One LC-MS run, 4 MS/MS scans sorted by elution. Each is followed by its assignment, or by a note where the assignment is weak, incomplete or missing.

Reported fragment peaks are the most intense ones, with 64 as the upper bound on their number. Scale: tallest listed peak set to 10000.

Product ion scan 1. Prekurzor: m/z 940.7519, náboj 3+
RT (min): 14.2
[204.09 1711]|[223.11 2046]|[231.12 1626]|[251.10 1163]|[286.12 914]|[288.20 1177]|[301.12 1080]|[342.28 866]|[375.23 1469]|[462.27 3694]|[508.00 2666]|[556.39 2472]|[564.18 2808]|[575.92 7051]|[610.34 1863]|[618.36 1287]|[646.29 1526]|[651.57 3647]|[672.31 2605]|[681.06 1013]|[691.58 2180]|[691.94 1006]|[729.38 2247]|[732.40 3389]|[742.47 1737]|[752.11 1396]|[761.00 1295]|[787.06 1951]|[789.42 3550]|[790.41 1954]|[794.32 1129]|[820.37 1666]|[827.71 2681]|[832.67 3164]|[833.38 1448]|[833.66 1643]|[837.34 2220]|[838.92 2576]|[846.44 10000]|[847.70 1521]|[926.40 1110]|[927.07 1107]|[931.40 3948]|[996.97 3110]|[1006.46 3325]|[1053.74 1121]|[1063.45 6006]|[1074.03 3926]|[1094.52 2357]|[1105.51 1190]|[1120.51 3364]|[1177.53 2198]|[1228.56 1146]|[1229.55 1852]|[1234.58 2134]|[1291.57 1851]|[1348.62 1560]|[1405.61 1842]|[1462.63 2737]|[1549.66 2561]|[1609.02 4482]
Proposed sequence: YSSSKHYSSSRSGGGGGGGGC[Carbamidomethyl]GGGGGVSSLR as its M+1 isotope
ID confidence: near certain
Elemental formula: C111H175N41O44S
Monoisotopic mass: 2818.2437 Da
Source protein: Keratin, type I cytoskeletal 10 (KRT10, P13645)
Position in protein: 5-35
Neutral mass: 2819.234 Da (M+1 peak)
Fragment ions: 223.11 = a2+, 251.10 = b2+, 288.20 = y2+, 375.23 = y3+, 462.27 = y4+, 618.36 = y6+, 646.29 = y16++, 672.31 = b6-H2O+, 732.40 = y8+, 789.42 = y9+, 846.44 = y10+, 1006.46 = y11+, 1120.51 = y13+, 1177.53 = y14+, 1291.57 = y16+, 1405.61 = y18+, 1462.63 = y19+, 1549.66 = y20+

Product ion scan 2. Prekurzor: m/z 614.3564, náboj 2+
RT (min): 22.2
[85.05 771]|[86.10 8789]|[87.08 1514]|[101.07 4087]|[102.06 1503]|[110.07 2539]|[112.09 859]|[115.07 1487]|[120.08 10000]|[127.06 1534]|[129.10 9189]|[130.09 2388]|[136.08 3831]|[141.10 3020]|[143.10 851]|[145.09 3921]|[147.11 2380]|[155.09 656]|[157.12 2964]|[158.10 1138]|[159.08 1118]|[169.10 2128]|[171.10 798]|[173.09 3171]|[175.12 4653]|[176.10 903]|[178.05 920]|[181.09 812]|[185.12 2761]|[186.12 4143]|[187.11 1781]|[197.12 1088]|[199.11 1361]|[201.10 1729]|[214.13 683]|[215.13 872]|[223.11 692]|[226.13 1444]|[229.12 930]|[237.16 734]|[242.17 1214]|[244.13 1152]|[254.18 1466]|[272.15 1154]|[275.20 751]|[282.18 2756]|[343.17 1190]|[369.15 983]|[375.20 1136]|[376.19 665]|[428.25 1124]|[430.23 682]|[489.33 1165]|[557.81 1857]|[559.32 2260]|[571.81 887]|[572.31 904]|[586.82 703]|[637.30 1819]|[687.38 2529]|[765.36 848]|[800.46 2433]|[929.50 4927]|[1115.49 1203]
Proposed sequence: LK[Carbamidomethyl]ELQAIAER
ID confidence: likely
Neutral mass: 1226.698 Da
Fragment ions: 86.10 = immonium L/I, 112.09 = immonium R-NH3, 175.12 = y1+, 282.18 = b2-NH3+, 375.20 = y3+, 428.25 = b3+, 557.81 = y9++, 559.32 = y5+, 687.38 = y6+, 800.46 = y7+, 929.50 = y8+

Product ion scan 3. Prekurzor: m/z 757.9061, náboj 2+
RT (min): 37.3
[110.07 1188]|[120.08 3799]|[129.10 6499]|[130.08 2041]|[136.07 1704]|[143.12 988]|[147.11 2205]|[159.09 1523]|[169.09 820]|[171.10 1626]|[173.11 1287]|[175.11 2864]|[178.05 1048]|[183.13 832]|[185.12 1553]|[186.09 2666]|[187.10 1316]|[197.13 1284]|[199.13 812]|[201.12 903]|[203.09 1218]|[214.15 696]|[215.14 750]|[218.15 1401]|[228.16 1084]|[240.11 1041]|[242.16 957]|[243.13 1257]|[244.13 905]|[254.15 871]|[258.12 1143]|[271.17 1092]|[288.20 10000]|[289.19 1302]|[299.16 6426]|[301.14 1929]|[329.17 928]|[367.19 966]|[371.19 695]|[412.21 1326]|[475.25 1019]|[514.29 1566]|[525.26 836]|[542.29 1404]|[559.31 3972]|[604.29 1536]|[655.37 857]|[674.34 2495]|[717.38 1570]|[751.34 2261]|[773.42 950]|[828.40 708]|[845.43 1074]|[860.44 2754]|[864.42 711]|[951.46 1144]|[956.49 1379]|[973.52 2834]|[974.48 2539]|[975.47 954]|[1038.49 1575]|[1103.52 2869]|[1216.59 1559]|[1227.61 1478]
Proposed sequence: KGDQILSVN[Deamidated]GVDLR
ID confidence: very likely
Elemental formula: C64H111N19O23
Monoisotopic mass: 1513.8100 Da
Source protein: Disks large homolog 4 (Dlg4, Q62108)
Position in protein: 355-368
Neutral mass: 1513.798 Da
Fragment ions: 271.17 = y2-NH3+, 288.20 = y2+, 371.19 = internal-VN[Deamidated]GV, 514.29 = a5+, 525.26 = b5-NH3+, 542.29 = b5+, 559.31 = y5+, 655.37 = b6+, 674.34 = y6+, 860.44 = y8+, 956.49 = b9+, 973.52 = y9+, 1227.61 = b12+

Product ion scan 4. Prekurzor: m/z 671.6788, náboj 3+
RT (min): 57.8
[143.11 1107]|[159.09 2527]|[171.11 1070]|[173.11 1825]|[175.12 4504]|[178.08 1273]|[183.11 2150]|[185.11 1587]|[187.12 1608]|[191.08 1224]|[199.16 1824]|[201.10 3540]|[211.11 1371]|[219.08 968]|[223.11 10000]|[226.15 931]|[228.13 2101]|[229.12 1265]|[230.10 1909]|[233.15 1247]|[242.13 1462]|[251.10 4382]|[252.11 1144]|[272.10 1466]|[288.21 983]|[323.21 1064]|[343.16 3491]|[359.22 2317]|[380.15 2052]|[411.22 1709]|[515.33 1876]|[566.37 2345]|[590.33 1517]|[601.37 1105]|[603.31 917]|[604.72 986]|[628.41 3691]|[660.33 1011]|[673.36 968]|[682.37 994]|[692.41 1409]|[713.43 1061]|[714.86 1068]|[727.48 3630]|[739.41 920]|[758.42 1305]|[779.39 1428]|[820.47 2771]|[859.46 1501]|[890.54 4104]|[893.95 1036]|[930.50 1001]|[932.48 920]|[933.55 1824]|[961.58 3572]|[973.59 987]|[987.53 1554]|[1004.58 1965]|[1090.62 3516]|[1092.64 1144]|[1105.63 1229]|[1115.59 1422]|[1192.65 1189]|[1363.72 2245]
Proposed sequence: LNDLEEALQQAKED[Carbamidomethyl]LAR
ID confidence: long shot
Other possibilities: LNDLEEALQQAKE[Carbamidomethyl]DLAR (long shot); LNDLEEALQQAK[Carbamidomethyl]EDLAR (long shot)
Positional isomers that this scan does not fully resolve.
Neutral mass: 2012.015 Da
Fragment ions (top candidate): 175.12 = y1+, 228.13 = b2+, 343.16 = b3+, 660.33 = y5+, 779.39 = y13++, 859.46 = y7+, 987.53 = y8+, 1115.59 = y9+

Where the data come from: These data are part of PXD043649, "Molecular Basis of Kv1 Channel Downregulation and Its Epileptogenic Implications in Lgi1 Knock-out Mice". In terms of species, the sample is from Mus musculus. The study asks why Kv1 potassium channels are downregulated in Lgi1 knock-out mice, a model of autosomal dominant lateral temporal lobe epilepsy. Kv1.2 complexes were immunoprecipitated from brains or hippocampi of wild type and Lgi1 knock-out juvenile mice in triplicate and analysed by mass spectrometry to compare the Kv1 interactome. Conditions of this sample: extract: anti-Kv1.2 immunoprecipitate (CHAPS-solubilised). Digest: trypsin. The instrument was Q Exactive.